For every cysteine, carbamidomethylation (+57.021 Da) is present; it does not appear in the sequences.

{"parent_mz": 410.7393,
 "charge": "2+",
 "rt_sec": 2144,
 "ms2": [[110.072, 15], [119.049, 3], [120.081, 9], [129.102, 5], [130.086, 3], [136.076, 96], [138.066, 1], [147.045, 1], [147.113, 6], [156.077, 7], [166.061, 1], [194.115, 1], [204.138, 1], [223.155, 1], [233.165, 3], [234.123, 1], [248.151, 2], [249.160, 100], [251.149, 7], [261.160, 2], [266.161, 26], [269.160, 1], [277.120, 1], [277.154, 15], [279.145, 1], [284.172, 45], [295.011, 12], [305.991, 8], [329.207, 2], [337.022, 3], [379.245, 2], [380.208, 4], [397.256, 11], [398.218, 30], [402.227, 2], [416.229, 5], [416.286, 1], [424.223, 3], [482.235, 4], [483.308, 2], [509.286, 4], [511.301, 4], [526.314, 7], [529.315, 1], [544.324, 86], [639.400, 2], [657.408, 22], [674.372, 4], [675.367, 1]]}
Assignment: YIFIHK (likely, 80%); or YLFLHK (unlikely, 15%)
Matched peaks (top candidate): imm. H at 110.072; imm. F at 120.081; y1-H2O at 129.102; y1-NH3 at 130.086; imm. Y at 136.076; y1 at 147.113; internal IH-CO at 223.155; internal IF-CO at 233.165; a2 at 249.160; internal IH at 251.149; internal IF at 261.160; y2-H2O at 266.161; b2 at 277.154; y2 at 284.172; y5^2+ at 329.207; y3-H2O at 379.245; y3 at 397.256; internal FIH at 398.218; p-NH3^2+ at 402.227; b3 at 424.223; internal IFIH at 511.301; y4-H2O at 526.314; y4 at 544.324; y5 at 657.408; b5 at 674.372

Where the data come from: The sample derives from Homo sapiens. Protease used: trypsin. Method used for fragmentation: HCD.